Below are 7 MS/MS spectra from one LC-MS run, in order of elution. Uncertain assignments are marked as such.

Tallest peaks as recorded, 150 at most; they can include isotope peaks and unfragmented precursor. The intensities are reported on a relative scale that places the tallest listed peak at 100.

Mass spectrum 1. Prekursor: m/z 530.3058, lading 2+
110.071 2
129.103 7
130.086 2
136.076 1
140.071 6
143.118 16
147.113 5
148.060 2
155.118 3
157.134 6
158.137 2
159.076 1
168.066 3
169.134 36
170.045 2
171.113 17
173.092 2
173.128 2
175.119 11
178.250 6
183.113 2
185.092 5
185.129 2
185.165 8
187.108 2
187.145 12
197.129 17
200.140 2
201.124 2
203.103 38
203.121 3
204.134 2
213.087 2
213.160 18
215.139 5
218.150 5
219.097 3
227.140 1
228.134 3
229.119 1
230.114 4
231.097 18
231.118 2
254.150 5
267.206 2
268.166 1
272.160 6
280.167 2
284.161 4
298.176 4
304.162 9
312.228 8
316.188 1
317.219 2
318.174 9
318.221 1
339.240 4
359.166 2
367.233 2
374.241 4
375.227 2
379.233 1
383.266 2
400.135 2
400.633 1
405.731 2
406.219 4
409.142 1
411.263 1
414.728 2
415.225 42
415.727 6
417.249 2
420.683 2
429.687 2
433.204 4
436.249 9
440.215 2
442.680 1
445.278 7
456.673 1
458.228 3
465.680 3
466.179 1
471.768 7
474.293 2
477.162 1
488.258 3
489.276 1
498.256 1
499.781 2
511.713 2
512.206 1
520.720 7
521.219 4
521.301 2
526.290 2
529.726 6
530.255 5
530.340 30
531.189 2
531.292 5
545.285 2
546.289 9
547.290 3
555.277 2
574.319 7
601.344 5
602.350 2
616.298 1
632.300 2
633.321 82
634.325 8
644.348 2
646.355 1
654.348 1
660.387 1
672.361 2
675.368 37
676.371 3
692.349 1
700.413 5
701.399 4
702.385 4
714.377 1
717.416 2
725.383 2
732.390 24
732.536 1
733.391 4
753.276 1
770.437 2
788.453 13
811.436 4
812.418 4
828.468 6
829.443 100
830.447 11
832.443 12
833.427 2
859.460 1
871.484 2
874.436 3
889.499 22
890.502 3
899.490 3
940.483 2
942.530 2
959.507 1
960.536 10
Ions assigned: 147.113 = y(1)+, 218.150 = y(2)+, 317.219 = y(3)+, 374.241 = y(4)+, 445.278 = y(5)+, 574.319 = y(6)+, 675.368 = y(7)+, 788.453 = y(8)+, 889.499 = y(9)+, 960.536 = y(10)+, 171.113 = b(2)+, 272.160 = b(3)+, 129.103 = y(1)-H2O+, 130.086 = y(1)-NH3+, 200.140 = y(2)-H2O+, 201.124 = y(2)-NH3+, 770.437 = y(8)-H2O+, 871.484 = y(9)-H2O+, 436.249 = y(9)-H2O++, 942.530 = y(10)-H2O+, 471.768 = y(10)-H2O++, 254.150 = b(3)-H2O+, 367.233 = b(4)-H2O+, 725.383 = b(8)-H2O+, 143.118 = a(2)+, 521.301 = precursor-H2O++, 228.134 = internal-AGV, 298.176 = internal-TLT-H2O, 316.188 = internal-TLT, 676.371 = y(7)+ M+1, 890.502 = y(9)+ M+1
Interpretation: VATLTEAGVAK (secure, 99%)
Chemical formula: C46H82N12O16 | Calculated monoisotopic mass: 1058.5972 Da | Backbone bonds with an ion: 10 of 10 | Neutral mass: 1058.597 Da
Probable co-eluting peptide: TEPVSLEER, charge 2, m/z 530.27; its peaks: 175.119 = y(1)+, 231.097 = b(2)+, 304.162 = y(2)+, 433.204 = y(3)+, 546.289 = y(4)+, 633.321 = y(5)+, 732.390 = y(6)+, 829.443 = y(7)+

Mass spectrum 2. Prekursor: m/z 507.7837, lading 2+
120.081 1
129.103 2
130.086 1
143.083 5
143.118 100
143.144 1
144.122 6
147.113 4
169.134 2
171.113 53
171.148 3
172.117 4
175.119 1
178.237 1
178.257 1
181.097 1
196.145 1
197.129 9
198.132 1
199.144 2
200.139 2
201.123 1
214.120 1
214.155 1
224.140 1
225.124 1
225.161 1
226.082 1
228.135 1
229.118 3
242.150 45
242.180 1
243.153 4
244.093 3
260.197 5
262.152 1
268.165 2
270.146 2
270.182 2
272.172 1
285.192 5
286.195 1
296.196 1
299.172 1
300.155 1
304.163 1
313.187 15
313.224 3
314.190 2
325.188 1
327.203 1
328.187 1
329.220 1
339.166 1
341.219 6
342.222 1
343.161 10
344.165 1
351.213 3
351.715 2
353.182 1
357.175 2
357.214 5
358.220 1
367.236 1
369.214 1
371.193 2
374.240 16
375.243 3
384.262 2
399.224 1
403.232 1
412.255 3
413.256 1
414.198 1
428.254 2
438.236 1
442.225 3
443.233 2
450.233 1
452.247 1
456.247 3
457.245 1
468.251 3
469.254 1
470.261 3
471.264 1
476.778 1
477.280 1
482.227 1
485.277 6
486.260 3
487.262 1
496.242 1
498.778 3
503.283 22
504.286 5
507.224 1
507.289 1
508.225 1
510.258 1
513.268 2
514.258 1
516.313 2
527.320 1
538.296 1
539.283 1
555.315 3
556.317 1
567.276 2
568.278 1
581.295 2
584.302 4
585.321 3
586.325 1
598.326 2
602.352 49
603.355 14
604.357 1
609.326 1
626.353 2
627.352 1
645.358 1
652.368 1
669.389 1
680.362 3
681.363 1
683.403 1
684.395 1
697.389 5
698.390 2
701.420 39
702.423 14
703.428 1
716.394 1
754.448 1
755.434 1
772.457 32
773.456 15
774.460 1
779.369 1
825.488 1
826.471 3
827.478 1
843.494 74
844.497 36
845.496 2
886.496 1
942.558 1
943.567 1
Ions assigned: 175.119 = y(1)+, 304.163 = y(2)+, 403.232 = y(3)+, 516.313 = y(4)+, 645.358 = y(5)+, 716.394 = y(6)+, 886.496 = y(8)+, 242.150 = b(2)+, 299.172 = b(3)+, 224.140 = b(2)-H2O+, 225.124 = b(2)-NH3+, 353.182 = b(4)-NH3+, 482.227 = b(5)-NH3+, 214.155 = a(2)+, 498.778 = precursor-H2O++, 243.153 = b(2)+ M+1
Interpretation: QLGAELVER (uncertain, 55%); or LQAENQALK (outside chance, 5%)
More than one sequence is compatible with the scan.
Neutral mass: 1013.553 Da
Probable co-eluting peptide: AVAAVVENLK, charge 2, m/z 507.30; its peaks: 147.113 = y(1)+, 171.113 = b(2)+, 260.197 = y(2)+, 313.187 = b(4)+, 374.240 = y(3)+, 412.255 = b(5)+, 503.283 = y(4)+, 602.352 = y(5)+, 701.420 = y(6)+, 772.457 = y(7)+, 843.494 = y(8)+, 942.558 = y(9)+

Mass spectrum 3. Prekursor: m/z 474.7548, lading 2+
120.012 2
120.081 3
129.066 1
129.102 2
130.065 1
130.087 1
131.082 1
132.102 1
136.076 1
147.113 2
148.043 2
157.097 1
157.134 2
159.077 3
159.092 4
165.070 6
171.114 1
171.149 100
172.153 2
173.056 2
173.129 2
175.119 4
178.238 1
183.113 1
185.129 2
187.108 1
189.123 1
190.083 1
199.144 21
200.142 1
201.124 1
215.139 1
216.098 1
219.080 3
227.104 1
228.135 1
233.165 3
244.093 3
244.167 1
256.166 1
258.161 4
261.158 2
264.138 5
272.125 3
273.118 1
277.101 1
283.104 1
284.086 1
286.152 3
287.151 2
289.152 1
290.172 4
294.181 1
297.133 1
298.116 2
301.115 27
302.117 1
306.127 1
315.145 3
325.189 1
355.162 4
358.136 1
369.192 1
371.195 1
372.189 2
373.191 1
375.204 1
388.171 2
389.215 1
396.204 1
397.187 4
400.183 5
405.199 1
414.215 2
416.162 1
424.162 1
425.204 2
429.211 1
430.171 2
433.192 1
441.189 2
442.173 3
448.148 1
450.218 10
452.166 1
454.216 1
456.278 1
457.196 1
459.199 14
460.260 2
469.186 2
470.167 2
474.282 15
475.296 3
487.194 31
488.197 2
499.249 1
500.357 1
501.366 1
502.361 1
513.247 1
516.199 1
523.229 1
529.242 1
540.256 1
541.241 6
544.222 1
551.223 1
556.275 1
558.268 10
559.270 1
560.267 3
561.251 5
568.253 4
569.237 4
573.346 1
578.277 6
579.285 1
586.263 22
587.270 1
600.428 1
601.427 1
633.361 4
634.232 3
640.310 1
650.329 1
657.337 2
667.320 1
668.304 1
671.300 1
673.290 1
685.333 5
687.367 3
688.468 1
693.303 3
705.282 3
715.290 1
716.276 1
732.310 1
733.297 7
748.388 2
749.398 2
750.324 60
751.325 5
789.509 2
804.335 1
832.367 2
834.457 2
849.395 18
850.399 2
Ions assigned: 147.113 = y(1)+, 294.181 = y(2)+, 633.361 = y(5)+, 748.388 = y(6)+, 201.124 = b(2)+, 129.102 = y(1)-H2O+, 130.087 = y(1)-NH3+, 183.113 = b(2)-H2O+, 173.129 = a(2)+, 120.081 = F immonium
Interpretation: VTDPEIFK (probable, 85%)
Chemical formula: C44H69N9O14 | Calculated monoisotopic mass: 947.4964 Da | Backbone bonds with an ion: 4 of 7 | Neutral mass: 947.495 Da

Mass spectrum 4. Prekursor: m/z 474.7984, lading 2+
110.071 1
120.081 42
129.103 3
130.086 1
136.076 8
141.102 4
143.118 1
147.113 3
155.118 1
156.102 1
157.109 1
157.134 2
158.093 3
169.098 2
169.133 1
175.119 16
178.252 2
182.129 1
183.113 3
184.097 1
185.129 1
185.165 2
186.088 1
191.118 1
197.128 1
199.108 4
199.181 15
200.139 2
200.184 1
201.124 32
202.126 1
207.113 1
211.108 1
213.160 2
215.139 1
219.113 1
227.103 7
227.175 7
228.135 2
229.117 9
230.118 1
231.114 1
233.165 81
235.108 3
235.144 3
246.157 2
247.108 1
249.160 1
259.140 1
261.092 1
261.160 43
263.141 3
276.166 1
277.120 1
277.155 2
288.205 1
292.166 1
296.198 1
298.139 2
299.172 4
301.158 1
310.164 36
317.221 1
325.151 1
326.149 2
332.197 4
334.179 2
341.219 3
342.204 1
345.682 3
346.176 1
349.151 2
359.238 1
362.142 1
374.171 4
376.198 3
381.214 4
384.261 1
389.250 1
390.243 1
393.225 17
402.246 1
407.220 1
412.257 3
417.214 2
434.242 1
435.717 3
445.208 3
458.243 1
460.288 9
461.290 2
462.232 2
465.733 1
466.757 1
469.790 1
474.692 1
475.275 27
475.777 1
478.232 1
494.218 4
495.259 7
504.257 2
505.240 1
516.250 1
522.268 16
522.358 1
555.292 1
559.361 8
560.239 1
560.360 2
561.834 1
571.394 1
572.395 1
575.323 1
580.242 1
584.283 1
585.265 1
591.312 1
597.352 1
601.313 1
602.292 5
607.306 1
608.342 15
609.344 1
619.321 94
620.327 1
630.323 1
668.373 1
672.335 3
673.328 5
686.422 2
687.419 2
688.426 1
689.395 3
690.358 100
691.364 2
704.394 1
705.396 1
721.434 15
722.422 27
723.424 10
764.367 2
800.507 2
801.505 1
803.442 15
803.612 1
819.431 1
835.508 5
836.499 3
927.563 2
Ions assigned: 175.119 = y(1)+, 276.166 = y(2)+, 389.250 = y(3)+, 460.288 = y(4)+, 559.361 = y(5)+, 722.422 = y(6)+, 835.508 = y(7)+, 227.175 = b(2)+, 390.243 = b(3)+, 157.109 = y(1)-H2O+, 158.093 = y(1)-NH3+, 259.140 = y(2)-NH3+, 705.396 = y(6)-NH3+, 199.181 = a(2)+, 136.076 = Y immonium, 200.184 = a(2)+ M+1, 461.290 = y(4)+ M+1, 560.360 = y(5)+ M+1, 723.424 = y(6)+ M+1
Interpretation: ILYVALTR (probable, 90%)
Chemical formula: C45H77N11O11 | Calculated monoisotopic mass: 947.5804 Da | Backbone bonds with an ion: 7 of 7 | Neutral mass: 947.582 Da
Probable co-eluting peptide: FLAPEFAR, charge 2, m/z 475.76; its peaks: 246.157 = y(2)+, 261.160 = b(2)+, 332.197 = b(3)+, 393.225 = y(3)+, 522.268 = y(4)+, 619.321 = y(5)+, 690.358 = y(6)+, 803.442 = y(7)+

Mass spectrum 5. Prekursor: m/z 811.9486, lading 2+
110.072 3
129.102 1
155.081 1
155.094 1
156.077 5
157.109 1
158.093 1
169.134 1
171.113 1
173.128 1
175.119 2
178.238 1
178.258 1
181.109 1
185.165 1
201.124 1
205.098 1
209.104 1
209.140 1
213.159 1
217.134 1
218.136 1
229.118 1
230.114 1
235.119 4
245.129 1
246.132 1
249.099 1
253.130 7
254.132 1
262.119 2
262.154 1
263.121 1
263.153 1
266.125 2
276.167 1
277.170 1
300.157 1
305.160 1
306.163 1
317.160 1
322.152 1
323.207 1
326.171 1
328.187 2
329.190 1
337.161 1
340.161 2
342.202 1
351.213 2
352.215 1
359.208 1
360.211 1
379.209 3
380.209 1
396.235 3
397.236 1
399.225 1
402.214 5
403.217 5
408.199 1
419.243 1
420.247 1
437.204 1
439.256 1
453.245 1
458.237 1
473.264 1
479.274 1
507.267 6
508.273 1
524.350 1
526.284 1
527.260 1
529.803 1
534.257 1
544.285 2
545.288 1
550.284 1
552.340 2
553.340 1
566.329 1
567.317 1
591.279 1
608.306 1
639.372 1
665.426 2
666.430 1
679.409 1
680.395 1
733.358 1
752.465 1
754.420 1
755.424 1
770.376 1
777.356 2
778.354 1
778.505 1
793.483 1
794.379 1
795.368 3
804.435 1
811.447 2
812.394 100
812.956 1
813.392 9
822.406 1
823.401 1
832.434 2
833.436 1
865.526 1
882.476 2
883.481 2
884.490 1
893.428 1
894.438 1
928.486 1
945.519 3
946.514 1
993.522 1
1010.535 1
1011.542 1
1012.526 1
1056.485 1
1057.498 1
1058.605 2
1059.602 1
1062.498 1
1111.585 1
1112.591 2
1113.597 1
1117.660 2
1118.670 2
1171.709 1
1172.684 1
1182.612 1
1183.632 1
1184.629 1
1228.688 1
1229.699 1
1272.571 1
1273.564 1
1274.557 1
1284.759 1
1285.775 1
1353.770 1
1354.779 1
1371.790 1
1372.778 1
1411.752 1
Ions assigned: 175.119 = y(1)+, 262.154 = y(2)+, 544.285 = y(6)+, 754.420 = y(8)+, 882.476 = y(10)+, 1010.535 = y(11)+, 1111.585 = y(12)+, 1182.612 = y(13)+, 213.159 = b(2)+, 328.187 = b(3)+, 157.109 = y(1)-H2O+, 158.093 = y(1)-NH3+, 527.260 = y(6)-NH3+, 993.522 = y(11)-NH3+, 185.165 = a(2)+, 329.190 = b(3)+ M+1, 545.288 = y(6)+ M+1, 755.424 = y(8)+ M+1
Interpretation: VLDLATQAGPLPAGGSR (probable, 90%)
Chemical formula: C70H119N21O23 | Calculated monoisotopic mass: 1621.8788 Da | Backbone bonds with an ion: 10 of 16 | Neutral mass: 1621.883 Da

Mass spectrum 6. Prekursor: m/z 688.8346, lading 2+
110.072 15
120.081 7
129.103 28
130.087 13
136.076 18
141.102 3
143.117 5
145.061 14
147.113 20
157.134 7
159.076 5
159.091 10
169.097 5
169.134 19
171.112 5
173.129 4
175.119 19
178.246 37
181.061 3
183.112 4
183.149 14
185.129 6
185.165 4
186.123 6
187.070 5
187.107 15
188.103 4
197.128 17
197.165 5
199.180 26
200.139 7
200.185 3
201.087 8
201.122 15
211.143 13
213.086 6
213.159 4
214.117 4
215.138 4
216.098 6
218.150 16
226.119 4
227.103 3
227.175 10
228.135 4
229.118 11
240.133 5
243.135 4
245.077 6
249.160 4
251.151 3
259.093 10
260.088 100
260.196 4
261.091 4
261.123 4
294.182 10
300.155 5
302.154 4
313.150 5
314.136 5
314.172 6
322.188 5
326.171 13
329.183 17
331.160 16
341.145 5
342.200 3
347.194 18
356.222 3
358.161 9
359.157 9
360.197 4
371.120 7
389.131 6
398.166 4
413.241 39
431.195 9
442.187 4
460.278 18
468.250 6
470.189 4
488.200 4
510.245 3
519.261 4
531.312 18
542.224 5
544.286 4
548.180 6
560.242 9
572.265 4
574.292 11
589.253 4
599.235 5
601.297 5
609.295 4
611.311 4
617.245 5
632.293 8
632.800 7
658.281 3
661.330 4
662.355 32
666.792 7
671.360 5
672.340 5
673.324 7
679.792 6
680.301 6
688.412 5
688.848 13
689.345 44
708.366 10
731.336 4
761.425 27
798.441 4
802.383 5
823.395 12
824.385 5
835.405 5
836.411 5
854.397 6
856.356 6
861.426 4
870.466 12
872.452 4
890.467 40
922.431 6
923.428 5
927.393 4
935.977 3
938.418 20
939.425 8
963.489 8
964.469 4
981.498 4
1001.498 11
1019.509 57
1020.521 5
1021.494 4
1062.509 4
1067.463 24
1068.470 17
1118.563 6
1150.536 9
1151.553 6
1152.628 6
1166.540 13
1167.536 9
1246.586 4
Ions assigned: 175.119 = y(1)+, 322.188 = y(2)+, 609.295 = y(5)+, 708.366 = y(6)+, 823.395 = y(7)+, 938.418 = y(8)+, 1067.463 = y(9)+, 1166.540 = y(10)+, 632.293 = y(11)++, 211.143 = b(2)+, 183.149 = a(2)+, 120.081 = F immonium, 632.800 = y(11)++ M+1, 939.425 = y(8)+ M+1, 1068.470 = y(9)+ M+1, 1167.536 = y(10)+ M+1
Interpretation: LPVEDDVASEFR (probable, 90%)
Chemical formula: C60H93N15O22 | Calculated monoisotopic mass: 1375.6620 Da | Backbone bonds with an ion: 9 of 11 | Neutral mass: 1375.655 Da
Probable co-eluting peptide: SGDVEEVMAIEAK, charge 2, m/z 689.33; its peaks: 145.061 = b(2)+, 147.113 = y(1)+, 218.150 = y(2)+, 260.088 = b(3)+, 347.194 = y(3)+, 359.157 = b(4)+, 460.278 = y(4)+, 488.200 = b(5)+, 531.312 = y(5)+, 617.245 = b(6)+, 662.355 = y(6)+, 761.425 = y(7)+, 890.467 = y(8)+, 1019.509 = y(9)+

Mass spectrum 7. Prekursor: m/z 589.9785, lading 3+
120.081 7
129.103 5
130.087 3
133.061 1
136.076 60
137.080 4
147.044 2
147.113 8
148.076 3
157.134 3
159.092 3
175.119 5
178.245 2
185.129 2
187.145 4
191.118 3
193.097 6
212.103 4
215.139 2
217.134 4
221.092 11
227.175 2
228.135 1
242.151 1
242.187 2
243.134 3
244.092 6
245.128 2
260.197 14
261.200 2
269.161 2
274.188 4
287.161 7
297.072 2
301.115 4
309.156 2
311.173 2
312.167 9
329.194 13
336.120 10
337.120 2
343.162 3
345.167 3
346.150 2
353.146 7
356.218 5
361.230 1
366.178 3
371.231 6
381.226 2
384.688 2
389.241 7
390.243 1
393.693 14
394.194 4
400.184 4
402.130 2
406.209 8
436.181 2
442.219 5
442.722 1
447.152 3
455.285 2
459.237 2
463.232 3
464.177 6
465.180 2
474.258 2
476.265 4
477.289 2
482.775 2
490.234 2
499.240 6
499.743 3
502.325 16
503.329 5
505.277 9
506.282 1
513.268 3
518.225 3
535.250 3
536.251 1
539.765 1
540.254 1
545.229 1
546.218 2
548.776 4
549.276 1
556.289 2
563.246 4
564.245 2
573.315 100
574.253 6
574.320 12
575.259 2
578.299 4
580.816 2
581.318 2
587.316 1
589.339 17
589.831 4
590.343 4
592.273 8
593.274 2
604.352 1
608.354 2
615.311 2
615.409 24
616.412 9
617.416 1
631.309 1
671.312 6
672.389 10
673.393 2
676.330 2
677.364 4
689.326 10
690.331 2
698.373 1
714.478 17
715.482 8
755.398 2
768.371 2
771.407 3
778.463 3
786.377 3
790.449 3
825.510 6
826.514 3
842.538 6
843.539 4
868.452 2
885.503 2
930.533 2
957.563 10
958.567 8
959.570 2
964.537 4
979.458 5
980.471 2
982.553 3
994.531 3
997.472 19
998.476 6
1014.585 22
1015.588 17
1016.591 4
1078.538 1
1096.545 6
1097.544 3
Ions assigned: 175.119 = y(1)+, 329.194 = y(3)+, 476.265 = y(4)+, 573.315 = y(5)+, 287.161 = y(5)++, 672.389 = y(6)+, 885.503 = y(8)+, 982.553 = y(9)+, 771.407 = y(14)++, 592.273 = b(5)+, 689.326 = b(6)+, 345.167 = b(6)++, 786.377 = b(7)+, 393.693 = b(7)++, 442.219 = b(8)++, 997.472 = b(9)+, 499.240 = b(9)++, 1096.545 = b(10)+, 548.776 = b(10)++, 312.167 = y(3)-NH3+, 556.289 = y(5)-NH3+, 346.150 = b(3)-H2O+, 459.237 = b(4)-H2O+, 671.312 = b(6)-H2O+, 768.371 = b(7)-H2O+, 384.688 = b(7)-H2O++, 979.458 = b(9)-H2O+, 490.234 = b(9)-H2O++, 1078.538 = b(10)-H2O+, 539.765 = b(10)-H2O++, 309.156 = internal-PPN, 311.173 = internal-PNV, 366.178 = internal-HLD, 406.209 = internal-PPPN, 463.232 = internal-PHLD, 505.277 = internal-PPPNV, 120.081 = F immonium, 394.194 = b(7)++ M+1, 442.722 = b(8)++ M+1, 499.743 = b(9)++ M+1, 506.282 = internal-PPPNV M+1, 549.276 = b(10)++ M+1, 574.320 = y(5)+ M+1, 593.274 = b(5)+ M+1, 673.393 = y(6)+ M+1, 690.331 = b(6)+ M+1, 998.476 = b(9)+ M+1, 1097.544 = b(10)+ M+1
Interpretation: EPHLDPPPNVVPFPGR (secure, 99%)
Chemical formula: C82H122N22O22 | Calculated monoisotopic mass: 1766.9104 Da | Backbone bonds with an ion: 11 of 15 | Neutral mass: 1766.914 Da
Probable co-eluting peptide: YGDQVILELK, charge 2, m/z 589.33; its peaks: 147.113 = y(1)+, 221.092 = b(2)+, 260.197 = y(2)+, 336.120 = b(3)+, 389.241 = y(3)+, 464.177 = b(4)+, 502.325 = y(4)+, 563.246 = b(5)+, 615.409 = y(5)+, 676.330 = b(6)+, 714.478 = y(6)+, 842.538 = y(7)+, 957.563 = y(8)+, 1014.585 = y(9)+

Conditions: The specimen is from Moorella thermoacetica ATCC 39073. Sample details: strain: ATCC 39073. Digestion of the proteins employed trypsin. These are HCD spectra acquired on Orbitrap Fusion Lumos.